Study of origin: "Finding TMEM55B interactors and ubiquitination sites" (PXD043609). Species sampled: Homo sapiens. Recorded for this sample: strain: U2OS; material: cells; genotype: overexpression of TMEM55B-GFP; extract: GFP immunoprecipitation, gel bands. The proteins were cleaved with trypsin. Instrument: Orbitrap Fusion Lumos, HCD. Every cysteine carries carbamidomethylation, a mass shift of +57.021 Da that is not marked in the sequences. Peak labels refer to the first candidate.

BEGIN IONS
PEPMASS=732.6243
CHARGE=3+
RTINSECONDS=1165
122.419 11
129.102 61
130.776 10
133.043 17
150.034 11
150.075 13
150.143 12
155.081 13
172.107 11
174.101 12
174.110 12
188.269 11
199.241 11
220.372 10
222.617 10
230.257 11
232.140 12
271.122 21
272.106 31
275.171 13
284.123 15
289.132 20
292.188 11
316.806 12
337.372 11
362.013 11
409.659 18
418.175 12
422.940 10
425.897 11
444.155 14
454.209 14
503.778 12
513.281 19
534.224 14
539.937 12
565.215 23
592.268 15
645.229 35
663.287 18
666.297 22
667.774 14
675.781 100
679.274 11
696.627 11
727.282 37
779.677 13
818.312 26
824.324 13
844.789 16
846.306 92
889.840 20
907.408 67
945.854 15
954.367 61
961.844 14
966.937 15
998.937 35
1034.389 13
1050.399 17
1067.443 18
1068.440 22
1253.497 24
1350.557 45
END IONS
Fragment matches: 675.781 is y11^2+, 846.306 is b6, 907.408 is y7, 954.367 is y15^2+, 129.102 is y1-H2O, 1350.557 is y11, 645.229 is b10^2+, 272.106 is b2-NH3, 818.312 is a6, 1253.497 is y10, 565.215 is b9^2+, 1068.440 is y8 isotope, 271.122 is b2-H2O, 889.840 is y14^2+, 289.132 is b2, 1067.443 is y8, 663.287 is y5, 133.043 is a1, 284.123 is PGE internal, 945.854 is y15-NH3^2+, 454.209 is y7^2+, 534.224 is y8^2+, 444.155 is PGEC internal, 155.081 is PG internal, 275.171 is y2, 418.175 is b3
Best match: CKEMCHPGECPFNCNQK (99%)
Matched intensity: 61%; Bonds covered: 8 of 16; Protein match: NF-X1-type zinc finger protein NFXL1 (NFXL1, Q6ZNB6); Position in protein: 779-795; Order not fixed by the main ion series: C1-K2, M4-H6, G8-E9, P11-F12, N13-N15, Q16-K17